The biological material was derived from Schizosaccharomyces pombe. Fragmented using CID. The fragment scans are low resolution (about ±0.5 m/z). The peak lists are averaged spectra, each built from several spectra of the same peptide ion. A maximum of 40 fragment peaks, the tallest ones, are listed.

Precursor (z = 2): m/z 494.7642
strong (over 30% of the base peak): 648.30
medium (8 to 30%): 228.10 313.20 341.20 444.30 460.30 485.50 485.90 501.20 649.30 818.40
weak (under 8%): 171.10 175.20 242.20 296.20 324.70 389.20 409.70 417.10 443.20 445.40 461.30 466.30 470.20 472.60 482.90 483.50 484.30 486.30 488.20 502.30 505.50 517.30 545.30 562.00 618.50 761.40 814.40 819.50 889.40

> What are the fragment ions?
175.20 y1 +R, 444.30 y4 +PGD, 501.20 y5 +G, 648.30 y6 +F, 324.70 y6++, 761.40 y7 +L, 818.40 y8 +G, 409.70 y8++, 889.40 y9 +A, 171.10 b2 +VA, 228.10 b3 +G, 341.20 b4 +L, 488.20 b5 +F, 545.30 b6 +G, 814.40 b9 +PGD, 484.30 y5-NH3, 470.20 b5-H2O, 313.20 a4, 460.30 a5, 517.30 a6, 485.50 precursor-H2O++, 502.30 y5 M+1, 649.30 y6 M+1, 819.50 y8 M+1

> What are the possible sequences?
VAGLFGPGDR
Conf.: 99%

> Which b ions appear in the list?
b2, b3, b4, b5, b6 and b9.

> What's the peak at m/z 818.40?
The peak at m/z 818.40 is the ion y8, which here means the last 8 residues (GLFGPGDR), charge 1+.

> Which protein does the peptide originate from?
Sterol-4-alpha-carboxylate 3-dehydrogenase erg26, decarboxylating (erg26, O43050), residues 170 to 179.

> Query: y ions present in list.
y1, y4, y5, y6, y7, y8 and y9.